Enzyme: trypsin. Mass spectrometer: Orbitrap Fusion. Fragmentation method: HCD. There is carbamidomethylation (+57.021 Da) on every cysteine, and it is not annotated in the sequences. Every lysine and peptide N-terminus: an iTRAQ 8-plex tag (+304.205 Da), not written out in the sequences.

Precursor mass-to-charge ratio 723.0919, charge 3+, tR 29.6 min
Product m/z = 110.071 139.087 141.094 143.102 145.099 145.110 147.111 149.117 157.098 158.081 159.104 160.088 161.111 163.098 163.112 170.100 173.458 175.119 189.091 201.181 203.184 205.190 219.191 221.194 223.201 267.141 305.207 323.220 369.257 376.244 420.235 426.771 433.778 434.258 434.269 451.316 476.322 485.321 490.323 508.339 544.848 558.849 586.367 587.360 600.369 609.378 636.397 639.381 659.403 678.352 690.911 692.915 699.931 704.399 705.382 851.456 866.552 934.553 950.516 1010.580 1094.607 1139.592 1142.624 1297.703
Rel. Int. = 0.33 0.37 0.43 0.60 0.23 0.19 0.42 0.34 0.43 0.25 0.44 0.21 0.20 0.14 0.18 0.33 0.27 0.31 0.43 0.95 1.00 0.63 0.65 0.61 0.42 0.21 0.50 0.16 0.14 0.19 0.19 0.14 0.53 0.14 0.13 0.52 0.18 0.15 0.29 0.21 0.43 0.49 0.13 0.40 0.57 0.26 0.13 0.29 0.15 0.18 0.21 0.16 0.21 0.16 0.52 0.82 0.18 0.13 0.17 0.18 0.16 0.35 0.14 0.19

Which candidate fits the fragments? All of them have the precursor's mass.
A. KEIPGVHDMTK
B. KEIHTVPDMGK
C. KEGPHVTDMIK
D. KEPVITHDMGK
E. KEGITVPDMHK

Final answer: B, KEIHTVPDMGK. Matched b and y fragment ions: 5 for A, 11 for B, 5 for C, 6 for D and 4 for E.

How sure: 99%
Ion assignments: immonium H at 110.071 | b1++ at 369.257 | b2++ at 433.778 | y1 at 451.316 | b3++ at 490.323 | y2 at 508.339 | b4++ at 558.849 | b5-H2O++ at 600.369 | b5++ at 609.378 | y3 at 639.381 | y5 at 851.456 | b2 at 866.552 | y6 at 950.516